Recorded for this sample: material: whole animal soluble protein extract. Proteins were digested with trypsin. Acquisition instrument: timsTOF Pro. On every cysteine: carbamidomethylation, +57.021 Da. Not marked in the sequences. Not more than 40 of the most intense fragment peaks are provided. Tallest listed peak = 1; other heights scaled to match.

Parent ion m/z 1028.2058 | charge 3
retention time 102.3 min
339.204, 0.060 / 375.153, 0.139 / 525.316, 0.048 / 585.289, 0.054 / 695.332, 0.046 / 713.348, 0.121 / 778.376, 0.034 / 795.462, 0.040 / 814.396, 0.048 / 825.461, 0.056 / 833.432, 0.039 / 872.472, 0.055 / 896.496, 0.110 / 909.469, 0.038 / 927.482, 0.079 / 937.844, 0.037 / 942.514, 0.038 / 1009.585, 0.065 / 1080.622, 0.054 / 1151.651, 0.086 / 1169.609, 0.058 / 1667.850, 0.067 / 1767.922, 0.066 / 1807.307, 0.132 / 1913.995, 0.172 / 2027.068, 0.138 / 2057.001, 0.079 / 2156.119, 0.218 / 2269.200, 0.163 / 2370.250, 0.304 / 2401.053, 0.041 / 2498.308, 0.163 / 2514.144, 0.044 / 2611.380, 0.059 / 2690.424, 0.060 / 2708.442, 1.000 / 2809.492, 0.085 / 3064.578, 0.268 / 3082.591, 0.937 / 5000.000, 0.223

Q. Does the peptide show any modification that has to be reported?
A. No.

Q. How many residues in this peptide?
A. A total of 28 residues.

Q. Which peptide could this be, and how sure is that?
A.
1) ASDTPLQTLEIFVCENIAALAQTAHQLK (prob. 0.99)

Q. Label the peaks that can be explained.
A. 339.204 int PLQ, 375.153 b4+, 525.316 y4+, 585.289 b6+, 695.332 b7-H2O+, 713.348 b7+, 814.396 b8+, 825.461 y7+, 896.496 y8+, 909.469 b9-H2O+, 927.482 b9+, 1009.585 y9+, 1080.622 y10+, 1151.651 y11+, 1169.609 b11+, 1667.850 y15+, 1913.995 y17+, 2027.068 y18+, 2057.001 b19-NH3+, 2156.119 y19+, 2269.200 y20+, 2370.250 y21+, 2498.308 y22+, 2611.380 y23+, 2690.424 y24-H2O+, 2708.442 y24+, 2809.492 y25+, 3082.591 parent+

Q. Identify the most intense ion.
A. The ion y24+ accounts for m/z 2708.442: the last 24 residues (PLQTLEIFVCENIAALAQTAHQLK), charge 1+.

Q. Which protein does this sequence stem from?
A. DUF4211 domain-containing protein (EDS130_LOCUS35228, A0A815Z375, Adineta ricciae), residues 759 to 786; number of other genes with the same peptide: 1.

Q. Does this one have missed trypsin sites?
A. None were missed.